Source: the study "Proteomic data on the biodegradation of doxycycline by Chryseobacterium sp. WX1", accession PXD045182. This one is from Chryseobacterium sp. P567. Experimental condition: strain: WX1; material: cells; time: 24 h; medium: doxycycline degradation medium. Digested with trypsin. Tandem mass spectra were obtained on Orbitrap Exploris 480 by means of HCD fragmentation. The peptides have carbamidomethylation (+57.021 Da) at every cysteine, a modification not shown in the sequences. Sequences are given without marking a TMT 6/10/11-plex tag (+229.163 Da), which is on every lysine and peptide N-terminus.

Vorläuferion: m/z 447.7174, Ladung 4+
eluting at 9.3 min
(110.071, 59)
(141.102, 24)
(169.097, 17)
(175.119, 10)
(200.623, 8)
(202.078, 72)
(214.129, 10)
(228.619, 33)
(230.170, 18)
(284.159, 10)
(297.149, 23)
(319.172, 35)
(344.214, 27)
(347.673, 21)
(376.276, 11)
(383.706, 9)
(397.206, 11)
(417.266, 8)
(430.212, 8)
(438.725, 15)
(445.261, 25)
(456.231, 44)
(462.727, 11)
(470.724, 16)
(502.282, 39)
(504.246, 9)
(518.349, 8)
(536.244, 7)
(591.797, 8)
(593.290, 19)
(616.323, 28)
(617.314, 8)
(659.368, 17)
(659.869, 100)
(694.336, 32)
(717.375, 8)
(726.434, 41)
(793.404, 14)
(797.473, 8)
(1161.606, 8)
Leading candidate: NTGNTMM[Oxidation]VTHHGSR
Probability correct: 60%
Next best: NTGNTM[Oxidation]MVTHHGSR, probability 35%
The peaks do not settle the modification site.
Protein: 3'-phosphate/5'-hydroxy nucleic acid ligase (EU348_16235, A0A411DQJ7); Residues: 212-225
Peak identities, taking the likeliest candidate:
(110.071, 59) [Imm-H]
(141.102, 24) [unassigned]
(169.097, 17) [unassigned]
(175.119, 10) [y1]
(200.623, 8) [unassigned]
(202.078, 72) [unassigned]
(214.129, 10) [unassigned]
(228.619, 33) [y4++]
(230.170, 18) [intact tag]
(284.159, 10) [unassigned]
(297.149, 23) [y5++]
(319.172, 35) [y3]
(344.214, 27) [b1]
(347.673, 21) [y6++]
(376.276, 11) [unassigned]
(383.706, 9) [unassigned]
(397.206, 11) [y7++]
(417.266, 8) [a2]
(430.212, 8) [unassigned]
(438.725, 15) [y8-CH4SO++]
(445.261, 25) [b2]
(456.231, 44) [y4]
(462.727, 11) [unassigned]
(470.724, 16) [y8++]
(502.282, 39) [b3]
(504.246, 9) [y9-CH4SO++]
(518.349, 8) [unassigned]
(536.244, 7) [y9++]
(591.797, 8) [unassigned]
(593.290, 19) [y5]
(616.323, 28) [b4]
(617.314, 8) [unassigned]
(659.368, 17) [unassigned]
(659.869, 100) [unassigned]
(694.336, 32) [y6]
(717.375, 8) [b5]
(726.434, 41) [unassigned]
(793.404, 14) [y7]
(797.473, 8) [unassigned]
(1161.606, 8) [unassigned]